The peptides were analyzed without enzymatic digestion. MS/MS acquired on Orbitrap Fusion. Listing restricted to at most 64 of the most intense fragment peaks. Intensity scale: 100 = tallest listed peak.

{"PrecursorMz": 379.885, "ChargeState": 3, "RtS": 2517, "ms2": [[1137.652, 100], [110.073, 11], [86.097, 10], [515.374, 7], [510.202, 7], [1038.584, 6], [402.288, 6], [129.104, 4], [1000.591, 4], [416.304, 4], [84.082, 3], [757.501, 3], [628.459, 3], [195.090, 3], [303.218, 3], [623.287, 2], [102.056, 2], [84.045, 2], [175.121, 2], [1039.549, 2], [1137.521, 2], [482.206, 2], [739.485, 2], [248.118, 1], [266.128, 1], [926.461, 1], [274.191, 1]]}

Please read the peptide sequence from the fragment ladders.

With a charge of 3+, the precursor at m/z 379.885 amounts to 1136.633 Da as a neutral molecule.

In the y series, reading runs from the C-terminus and begins at water plus a proton (19.018):
y2 274.191: +255.173 = possibly R + V
y3 402.288: +128.097 = K
y4 515.374: +113.086 = L/I
y5 628.459: +113.085 = L/I
y6 757.501: +129.042 = E
y ion 1000.591: +243.090 = possibly D + Q, or E + N, or G + W
MH+ - last y ion: 137.05 = H

b series, reading in from the N-terminus, initial value a proton (1.007):
b2 195.090: +194.083 = possibly G + H
b3 266.128: +71.038 = A
b5 510.202: +244.074 = possibly D + E, or M(+15.99) + P
b6 623.287: +113.085 = L/I

Joining the ladders at b 195.090 and y 1000.591: 57.03 = G
Joining the ladders at b 266.128 and y 757.501: 115.02 = D

That gives HGADELLK<gap 255.173>; these steps do not settle the rest. I and L are not distinguished.

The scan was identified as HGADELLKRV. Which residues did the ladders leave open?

Gap 255.173 -> RV (255.170)
The whole peptide comes to 1136.630 Da, against 1136.633 measured.

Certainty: 99%
Peak labels: 84.045 E-H2O immonium; 84.082 K-NH3 immonium; 86.097 L/I immonium; 102.056 E immonium; 110.073 H immonium; 195.090 b2+; 248.118 b3-H2O+; 266.128 b3+; 274.191 y2+; 402.288 y3+; 482.206 a5+; 510.202 b5+; 515.374 y4+; 623.287 b6+; 628.459 y5+; 757.501 y6+; 1000.591 y9+; 1137.652 p+